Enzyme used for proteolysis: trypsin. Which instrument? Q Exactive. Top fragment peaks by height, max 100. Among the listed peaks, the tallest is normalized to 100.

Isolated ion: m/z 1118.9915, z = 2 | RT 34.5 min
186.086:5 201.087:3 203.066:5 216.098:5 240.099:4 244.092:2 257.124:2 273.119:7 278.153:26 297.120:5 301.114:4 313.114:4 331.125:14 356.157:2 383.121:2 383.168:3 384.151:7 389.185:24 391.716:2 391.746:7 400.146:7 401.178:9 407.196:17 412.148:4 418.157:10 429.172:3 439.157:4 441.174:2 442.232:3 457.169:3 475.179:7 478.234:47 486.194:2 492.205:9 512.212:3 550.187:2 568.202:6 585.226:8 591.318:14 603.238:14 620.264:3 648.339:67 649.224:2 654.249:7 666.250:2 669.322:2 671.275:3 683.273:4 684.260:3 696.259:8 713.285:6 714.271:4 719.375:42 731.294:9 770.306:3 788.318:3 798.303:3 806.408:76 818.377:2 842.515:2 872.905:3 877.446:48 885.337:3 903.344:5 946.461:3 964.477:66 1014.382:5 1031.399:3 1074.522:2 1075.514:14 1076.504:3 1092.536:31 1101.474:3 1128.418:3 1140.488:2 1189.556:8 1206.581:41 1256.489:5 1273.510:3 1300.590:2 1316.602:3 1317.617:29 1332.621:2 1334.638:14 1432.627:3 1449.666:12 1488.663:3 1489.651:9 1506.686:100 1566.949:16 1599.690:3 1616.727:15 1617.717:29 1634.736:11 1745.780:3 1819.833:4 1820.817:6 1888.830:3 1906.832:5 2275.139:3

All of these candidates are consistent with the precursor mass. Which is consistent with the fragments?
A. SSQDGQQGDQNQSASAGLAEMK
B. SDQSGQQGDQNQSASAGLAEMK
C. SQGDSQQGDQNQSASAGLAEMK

Answer: B

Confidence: 99%
Peaks accounted for: internal GQ 186.086 | internal AE 201.087 | b2 203.066 | internal QS 216.098 | internal DQ 244.092 | internal QQ 257.124 | internal QSG 273.119 | y2 278.153 | internal QGD 301.114 | b3-H2O 313.114 | b3 331.125 | y3-H2O 389.185 | b4-H2O 400.146 | internal QSGQ 401.178 | y3 407.196 | b4 418.157 | internal QQGD 429.172 | b5-H2O 457.169 | b5 475.179 | y4 478.234 | internal DQNQ 486.194 | b6-H2O 585.226 | y5 591.318 | b6 603.238 | y6 648.339 | b7-H2O 713.285 | b7-NH3 714.271 | y7 719.375 | b7 731.294 | b8-H2O 770.306 | b8 788.318 | y8 806.408 | y17-H2O²⁺ 872.905 | y9 877.446 | b9-H2O 885.337 | b9 903.344 | y10-H2O 946.461 | y10 964.477 | b10-NH3 1014.382 | b10 1031.399 | y11-H2O 1074.522 | y11-NH3 1075.514 | y11 1092.536 | b11-NH3 1128.418 | y12-NH3 1189.556 | y12 1206.581 | b12-NH3 1256.489 | b12 1273.510 | y13-NH3 1317.617 | y13 1334.638 | y14-NH3 1432.627 | y14 1449.666 | y15-H2O 1488.663 | y15-NH3 1489.651 | y15 1506.686 | y16-H2O 1616.727 | y16-NH3 1617.717 | y16 1634.736 | y17-NH3 1745.780 | y18 1819.833 | y19-H2O 1888.830